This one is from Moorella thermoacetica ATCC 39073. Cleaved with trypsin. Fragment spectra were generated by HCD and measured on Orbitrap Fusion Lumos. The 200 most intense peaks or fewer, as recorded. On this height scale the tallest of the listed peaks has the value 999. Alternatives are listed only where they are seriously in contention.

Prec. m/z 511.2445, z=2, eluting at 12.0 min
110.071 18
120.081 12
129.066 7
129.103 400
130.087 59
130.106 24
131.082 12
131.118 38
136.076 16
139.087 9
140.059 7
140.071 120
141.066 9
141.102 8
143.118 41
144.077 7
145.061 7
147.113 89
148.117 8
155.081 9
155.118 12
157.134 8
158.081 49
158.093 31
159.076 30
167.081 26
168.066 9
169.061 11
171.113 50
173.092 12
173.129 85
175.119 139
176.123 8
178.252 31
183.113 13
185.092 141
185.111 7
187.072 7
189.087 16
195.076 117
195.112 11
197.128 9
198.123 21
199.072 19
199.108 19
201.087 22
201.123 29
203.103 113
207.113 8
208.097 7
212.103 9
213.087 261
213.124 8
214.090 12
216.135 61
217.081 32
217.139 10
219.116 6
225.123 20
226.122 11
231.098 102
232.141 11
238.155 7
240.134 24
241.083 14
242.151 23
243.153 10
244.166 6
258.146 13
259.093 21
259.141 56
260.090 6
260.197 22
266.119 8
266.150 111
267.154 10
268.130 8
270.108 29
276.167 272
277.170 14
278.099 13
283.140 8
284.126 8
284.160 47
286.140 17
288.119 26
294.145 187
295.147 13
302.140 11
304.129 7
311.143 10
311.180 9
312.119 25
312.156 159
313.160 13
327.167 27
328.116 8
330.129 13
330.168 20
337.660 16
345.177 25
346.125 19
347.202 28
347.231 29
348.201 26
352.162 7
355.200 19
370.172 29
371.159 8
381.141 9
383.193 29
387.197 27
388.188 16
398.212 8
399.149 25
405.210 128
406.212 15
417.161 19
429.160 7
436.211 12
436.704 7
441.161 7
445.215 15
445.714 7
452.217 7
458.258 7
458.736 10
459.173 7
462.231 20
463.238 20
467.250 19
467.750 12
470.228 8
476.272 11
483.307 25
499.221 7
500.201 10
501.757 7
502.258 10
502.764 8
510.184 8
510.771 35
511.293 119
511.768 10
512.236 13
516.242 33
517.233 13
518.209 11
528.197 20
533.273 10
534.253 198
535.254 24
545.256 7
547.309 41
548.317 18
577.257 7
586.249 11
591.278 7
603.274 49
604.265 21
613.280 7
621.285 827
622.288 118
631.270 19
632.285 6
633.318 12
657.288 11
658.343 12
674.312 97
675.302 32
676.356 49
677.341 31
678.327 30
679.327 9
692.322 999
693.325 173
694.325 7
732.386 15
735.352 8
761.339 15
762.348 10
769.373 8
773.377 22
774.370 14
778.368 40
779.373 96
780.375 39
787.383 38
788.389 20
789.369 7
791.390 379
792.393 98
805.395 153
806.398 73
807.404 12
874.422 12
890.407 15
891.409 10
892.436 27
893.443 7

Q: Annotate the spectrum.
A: 175.119 = y1 +R; 276.167 = y2 +T; 405.210 = y3 +E; 534.253 = y4 +E; 621.285 = y5 +S; 311.143 = y5²⁺; 692.322 = y6 +A; 791.390 = y7 +V; 892.436 = y8 +T; 231.098 = b2 +ET; 330.168 = b3 +V; 158.093 = y1-NH3; 259.141 = y2-NH3; 387.197 = y3-H2O; 388.188 = y3-NH3; 516.242 = y4-H2O; 603.274 = y5-H2O; 302.140 = y5-H2O²⁺; 674.312 = y6-H2O; 675.302 = y6-NH3; 337.660 = y6-H2O²⁺; 773.377 = y7-H2O; 774.370 = y7-NH3; 874.422 = y8-H2O; 213.087 = b2-H2O; 312.156 = b3-H2O; 383.193 = b4-H2O; 470.228 = b5-H2O; 203.103 = a2; 131.082 = int AS-CO; 141.066 = int AS-H2O; 143.118 = int VA-CO; 159.076 = int AS; 171.113 = int VA; 173.129 = int TV-CO; 183.113 = int TV-H2O; 189.087 = int SE-CO; 199.072 = int SE-H2O; 201.123 = int TV; 217.081 = int SE; 240.134 = int VAS-H2O; 241.083 = int EE-H2O; 258.146 = int VAS; 259.093 = int EE; 270.108 = int ASE-H2O; 288.119 = int ASE; 328.116 = int SEE-H2O; 346.125 = int SEE; 417.161 = int ASEE; 176.123 = y1 M+1; 214.090 = b2-H2O M+1; 277.170 = y2 M+1; 313.160 = b3-H2O M+1; 406.212 = y3 M+1; 535.254 = y4 M+1; 622.288 = y5 M+1; 693.325 = y6 M+1; 694.325 = y6 M+2; 792.393 = y7 M+1; 893.443 = y8 M+1

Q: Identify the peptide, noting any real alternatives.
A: ETVASEETR (very high, 99%)
Further peaks fit a co-eluting peptide: LQTGSADATR (2+, m/z 510.26): 242.151 = b2; 347.202 = y3; 462.231 = y4; 533.273 = y5; 778.368 = y8